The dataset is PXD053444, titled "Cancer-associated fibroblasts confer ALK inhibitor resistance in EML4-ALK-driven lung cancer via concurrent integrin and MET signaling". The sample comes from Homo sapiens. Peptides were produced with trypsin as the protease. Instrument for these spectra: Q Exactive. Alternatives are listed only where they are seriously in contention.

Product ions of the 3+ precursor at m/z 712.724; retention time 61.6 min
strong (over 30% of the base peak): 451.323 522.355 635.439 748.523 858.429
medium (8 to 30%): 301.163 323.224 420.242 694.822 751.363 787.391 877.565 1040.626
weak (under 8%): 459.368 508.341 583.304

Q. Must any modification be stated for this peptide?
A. Yes, it bears a TMTpro tag on the N-terminus and a TMTpro tag on K13.

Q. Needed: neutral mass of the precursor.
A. It comes to 2135.150 Da, via (m/z − 1.00728) × 3.

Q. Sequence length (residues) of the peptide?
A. Number of residues: 13.

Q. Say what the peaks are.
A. 522.355 y2; 858.429 b5; 451.323 y1; 635.439 y3; 748.523 y4; 877.565 y5; 1040.626 y6; 787.391 b4; 751.363 b10(2+); 420.242 b1; 694.822 b9(2+); 583.304 b2

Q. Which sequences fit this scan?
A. [TMTpro]-DYFGAHTYELLAK[TMTpro] (prob. 99%)

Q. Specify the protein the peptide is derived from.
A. 6-phosphogluconate dehydrogenase, decarboxylating (PGD, P52209), residues 448 to 460.

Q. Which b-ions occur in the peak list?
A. b1, b2, b4, b5, b9 and b10.

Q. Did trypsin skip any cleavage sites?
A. None present.